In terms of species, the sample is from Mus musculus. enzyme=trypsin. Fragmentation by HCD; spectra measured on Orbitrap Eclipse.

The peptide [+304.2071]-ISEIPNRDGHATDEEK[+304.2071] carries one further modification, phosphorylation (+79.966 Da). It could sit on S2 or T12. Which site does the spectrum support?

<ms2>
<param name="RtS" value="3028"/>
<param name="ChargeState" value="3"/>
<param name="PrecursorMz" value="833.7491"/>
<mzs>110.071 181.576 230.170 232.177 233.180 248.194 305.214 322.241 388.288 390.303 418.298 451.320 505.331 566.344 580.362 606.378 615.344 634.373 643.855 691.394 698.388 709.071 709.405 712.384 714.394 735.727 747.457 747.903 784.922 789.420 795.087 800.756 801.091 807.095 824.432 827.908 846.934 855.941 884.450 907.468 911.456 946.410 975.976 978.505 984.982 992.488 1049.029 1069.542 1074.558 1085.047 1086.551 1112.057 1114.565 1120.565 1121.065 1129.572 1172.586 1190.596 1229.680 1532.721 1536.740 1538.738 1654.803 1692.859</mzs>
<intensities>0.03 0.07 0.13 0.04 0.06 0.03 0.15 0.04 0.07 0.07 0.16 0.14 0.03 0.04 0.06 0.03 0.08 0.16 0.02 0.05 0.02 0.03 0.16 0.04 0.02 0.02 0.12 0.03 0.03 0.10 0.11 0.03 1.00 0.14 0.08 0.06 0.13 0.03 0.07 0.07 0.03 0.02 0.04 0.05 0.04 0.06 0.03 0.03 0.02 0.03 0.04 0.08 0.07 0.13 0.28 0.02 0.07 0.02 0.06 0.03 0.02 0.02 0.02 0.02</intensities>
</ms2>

For b8²⁺ at 615.344, b3 at 634.373 and b4 at 747.457, T12 gives a match and placement on S2 gives none. The modified site is T12, giving [+304.2071]-ISEIPNRDGHAT[+79.9663]DEEK[+304.2071].

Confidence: 0.99
Assigned peaks: 110.071 = immonium H, 305.214 = tag ion, 390.303 = a1, 418.298 = b1, 451.320 = y1, 505.331 = b2, 580.362 = y2, 606.378 = a3, 615.344 = b8²⁺, 634.373 = b3, 643.855 = b9²⁺, 691.394 = y3-H2O, 709.405 = y3, 712.384 = b10²⁺, 747.457 = b4, 747.903 = b11²⁺, 789.420 = b12-H3PO4²⁺, 801.091 = precursor-H3PO4³⁺, 824.432 = y4, 827.908 = y12-H3PO4²⁺, 846.934 = b13-H3PO4²⁺, 884.450 = y13-H3PO4²⁺, 907.468 = y5-H3PO4, 911.456 = b14-H3PO4²⁺, 975.976 = b15-H3PO4²⁺, 978.505 = y6-H3PO4, 992.488 = y15-H3PO4²⁺, 1172.586 = y8-H3PO4, 1229.680 = b8, 1654.803 = y12-H3PO4, 1692.859 = b13-H3PO4